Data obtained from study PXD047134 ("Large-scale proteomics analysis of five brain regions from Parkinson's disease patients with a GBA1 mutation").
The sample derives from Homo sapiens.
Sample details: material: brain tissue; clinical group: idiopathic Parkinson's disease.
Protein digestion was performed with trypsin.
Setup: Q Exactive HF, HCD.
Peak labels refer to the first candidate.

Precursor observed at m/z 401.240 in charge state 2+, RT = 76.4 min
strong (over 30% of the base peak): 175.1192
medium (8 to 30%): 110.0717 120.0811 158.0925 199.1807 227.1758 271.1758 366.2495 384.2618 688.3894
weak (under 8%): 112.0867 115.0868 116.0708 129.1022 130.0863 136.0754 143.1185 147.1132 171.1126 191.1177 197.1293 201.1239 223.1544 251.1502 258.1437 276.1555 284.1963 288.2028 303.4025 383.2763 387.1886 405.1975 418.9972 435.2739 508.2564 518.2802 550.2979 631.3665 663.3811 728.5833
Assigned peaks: {"y1+": 147.1132, "y2+": 276.1555, "y3+": 405.1975, "y4+": 518.2802, "y5+": 631.3665, "y6+": 688.3894, "b2+": 171.1126, "b3+": 284.1963, "y1-H2O+": 129.1022, "y1-NH3+": 130.0863, "y2-H2O+": 258.1437, "y3-H2O+": 387.1886, "a2+": 143.1185}
Call: LGLLEEK
Est. probability: 0.98
Lower-ranked matches: none
PTMs: none; Elemental formula: C36H64N8O12; Matched intensity: 18%; Cleavages seen: 6 of 6; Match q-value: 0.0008; Precursor neutral mass: 800.465 Da; Stretches of unproven order: none